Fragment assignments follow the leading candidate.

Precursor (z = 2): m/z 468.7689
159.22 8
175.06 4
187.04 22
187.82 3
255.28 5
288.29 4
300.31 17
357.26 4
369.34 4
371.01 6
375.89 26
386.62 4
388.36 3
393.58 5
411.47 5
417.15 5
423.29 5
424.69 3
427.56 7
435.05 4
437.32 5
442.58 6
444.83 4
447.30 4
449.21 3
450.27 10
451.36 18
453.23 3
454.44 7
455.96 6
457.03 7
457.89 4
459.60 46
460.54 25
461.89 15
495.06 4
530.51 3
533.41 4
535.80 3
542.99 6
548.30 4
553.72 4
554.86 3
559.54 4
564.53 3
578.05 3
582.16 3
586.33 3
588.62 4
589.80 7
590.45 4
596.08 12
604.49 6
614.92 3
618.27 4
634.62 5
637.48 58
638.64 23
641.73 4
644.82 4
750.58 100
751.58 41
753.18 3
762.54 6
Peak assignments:
- y5, 750.58
- y4, 637.48
- precursor-H2O^2, 459.60
- y5 iso1, 751.58
- y5^2, 375.89
- y4 iso1, 638.64
- b2, 187.04
- b3, 300.31
- b6, 762.54
- y2, 288.29
Matches:
1) SVIYWIR (confidence 0.75)
Observed mass: 935.523 Da

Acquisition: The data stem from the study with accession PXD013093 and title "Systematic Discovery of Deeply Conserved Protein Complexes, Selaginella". Organism of origin: Selaginella moellendorffii. Sample conditions: run type: fraction series; material: green tissue; extract: native protein extract, size exclusion chromatography; fraction: SEC fraction 04. Enzyme used for proteolysis: trypsin. Instrument of acquisition: Orbitrap Fusion Lumos. Low-resolution MS/MS; allow 0.5 m/z on fragment masses.